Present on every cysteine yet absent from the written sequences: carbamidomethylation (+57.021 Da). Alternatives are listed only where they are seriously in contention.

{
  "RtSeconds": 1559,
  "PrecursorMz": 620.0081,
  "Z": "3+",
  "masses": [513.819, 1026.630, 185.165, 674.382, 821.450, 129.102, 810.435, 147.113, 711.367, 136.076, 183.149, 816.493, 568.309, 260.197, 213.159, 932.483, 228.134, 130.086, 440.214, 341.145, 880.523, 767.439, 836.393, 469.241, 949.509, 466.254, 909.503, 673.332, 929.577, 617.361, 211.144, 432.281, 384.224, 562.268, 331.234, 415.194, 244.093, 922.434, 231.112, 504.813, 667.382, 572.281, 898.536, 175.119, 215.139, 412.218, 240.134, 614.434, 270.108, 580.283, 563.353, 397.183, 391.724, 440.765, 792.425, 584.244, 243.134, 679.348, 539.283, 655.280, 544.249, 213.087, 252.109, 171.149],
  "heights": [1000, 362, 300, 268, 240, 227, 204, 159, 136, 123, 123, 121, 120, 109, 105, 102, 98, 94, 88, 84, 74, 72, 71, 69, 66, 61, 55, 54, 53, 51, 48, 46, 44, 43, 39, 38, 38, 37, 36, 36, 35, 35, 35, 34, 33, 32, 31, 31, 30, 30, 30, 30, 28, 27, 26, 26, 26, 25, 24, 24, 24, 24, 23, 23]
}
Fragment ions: 147.113 = y1; 260.197 = y2; 331.234 = y3; 432.281 = y4; 617.361 = y6; 674.382 = y7; 821.450 = y8; 949.509 = y9; 243.134 = b2; 711.367 = b7; 810.435 = b8; 909.503 = b9; 129.102 = y1-H2O; 130.086 = y1-NH3; 932.483 = y9-NH3; 466.254 = y9-H2O++; 792.425 = b8-H2O; 215.139 = a2; 228.134 = internal GAV; 244.093 = internal DGA; 270.108 = internal PDG; 341.145 = internal PDGA; 440.214 = internal PDGAV; 539.283 = internal PDGAVV
Best match: LEKPDGAVVQFGGQTAIK - high
Mods: none
Elemental formula: C83H136N22O26
Calculated mass: 1856.9996 Da
Mass error: +1.5 ppm
Matched intensity: 40%
Backbone bonds with an ion: 11 of 17
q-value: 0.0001
Protein match: Carbamoyl phosphate synthase large chain (carB, C7G587)
Species: Roseburia intestinalis
Precursor neutral mass: 1857.002 Da
Order not shown by the fragments: L1-E2, K3-A7, G13-Q14

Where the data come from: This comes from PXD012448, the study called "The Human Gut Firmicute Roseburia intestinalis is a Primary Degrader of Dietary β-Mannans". Sample from Roseburia intestinalis L1-82. Sample conditions: strain: L1-82; genome: PRJNA30005; medium: YCFA with 0.5% glucose; time: mid-exponential phase. Protease: trypsin. Instrument used: Q Exactive. Fragmentation used: HCD.